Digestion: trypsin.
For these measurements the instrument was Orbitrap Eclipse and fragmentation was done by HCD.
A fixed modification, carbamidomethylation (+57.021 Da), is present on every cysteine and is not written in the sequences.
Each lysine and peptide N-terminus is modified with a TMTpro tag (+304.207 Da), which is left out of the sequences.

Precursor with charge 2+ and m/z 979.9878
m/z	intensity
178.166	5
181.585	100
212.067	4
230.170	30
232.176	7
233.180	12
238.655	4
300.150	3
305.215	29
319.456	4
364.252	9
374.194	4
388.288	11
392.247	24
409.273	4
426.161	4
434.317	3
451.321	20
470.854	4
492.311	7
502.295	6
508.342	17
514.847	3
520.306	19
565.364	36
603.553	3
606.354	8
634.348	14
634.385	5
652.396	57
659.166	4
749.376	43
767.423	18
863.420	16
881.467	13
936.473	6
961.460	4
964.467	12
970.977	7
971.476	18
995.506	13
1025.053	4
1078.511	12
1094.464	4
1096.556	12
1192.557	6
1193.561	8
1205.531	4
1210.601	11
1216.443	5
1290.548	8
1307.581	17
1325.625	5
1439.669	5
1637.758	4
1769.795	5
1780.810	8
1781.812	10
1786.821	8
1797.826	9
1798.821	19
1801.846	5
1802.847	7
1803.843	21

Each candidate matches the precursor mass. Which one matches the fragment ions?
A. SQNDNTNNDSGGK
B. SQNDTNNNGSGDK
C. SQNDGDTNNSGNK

Candidate A, SQNDNTNNDSGGK. Counting the matched b and y ions gives 20 for A, 14 for B and 9 for C.

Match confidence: 0.99
Matched peaks: 652.396 is y4, 749.376 is b4, 565.364 is y3, 305.215 is intact tag, 392.247 is b1, 451.321 is y1, 520.306 is b2, 971.476 is p-NH3²⁺, 767.423 is y5, 1307.581 is b9, 508.342 is y2, 863.420 is b5, 634.348 is b3, 881.467 is y6, 995.506 is y7, 964.467 is b6, 1096.556 is y8, 1078.511 is b7, 1210.601 is y9, 364.252 is a1, 606.354 is a3, 1193.561 is b8 M+1, 1290.548 is b9-NH3, 970.977 is p-H2O²⁺, 492.311 is a2, 1192.557 is b8, 936.473 is a6, 502.295 is b2-H2O, 1439.669 is y11, 634.385 is y4-H2O, 1325.625 is y10